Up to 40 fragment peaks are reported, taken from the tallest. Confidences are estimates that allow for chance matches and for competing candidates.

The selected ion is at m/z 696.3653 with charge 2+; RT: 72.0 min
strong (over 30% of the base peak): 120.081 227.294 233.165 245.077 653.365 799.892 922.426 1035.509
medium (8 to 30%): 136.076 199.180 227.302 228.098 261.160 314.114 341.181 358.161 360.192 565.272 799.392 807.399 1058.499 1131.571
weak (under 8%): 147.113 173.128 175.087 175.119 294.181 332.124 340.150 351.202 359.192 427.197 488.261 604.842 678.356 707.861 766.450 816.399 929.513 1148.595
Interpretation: IFSDYIPYVFK - 0.99
Calculated mass: 1390.7173 Da; Mass error: -0.9 ppm; Share of listed intensity explained: 29%; Cleavages seen: 6 of 10; Taxon: Homo sapiens; Neutral mass: 1390.716 Da; Termini: one end was not made by the enzyme; Order not fixed by the main ion series: I1-F2, S3-D4, P7-V9
Fragment ions: immonium F (120.081), immonium Y (136.076), y_1 (147.113), a_2 (233.165), b_2 (261.160), y_2 (294.181), PYV internal (360.192), y_5 (653.365), y_6 (766.450), y_7 (929.513), y_9 (1131.571)

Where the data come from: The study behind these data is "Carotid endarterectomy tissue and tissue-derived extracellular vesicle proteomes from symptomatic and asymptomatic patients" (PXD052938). Species: Homo sapiens. Tissue was pulverised and extracted in RIPA buffer. EVs were isolated by collagenase digestion, size exclusion chromatography and density gradient ultracentrifugation. Digestion used the PreOmics iST kit (Lys-C/trypsin). Label-free LC-MS/MS was run on an Orbitrap Exploris 480. Protein cleavage by trypsin. Tandem mass spectra were obtained on Orbitrap Exploris 480 by means of HCD fragmentation.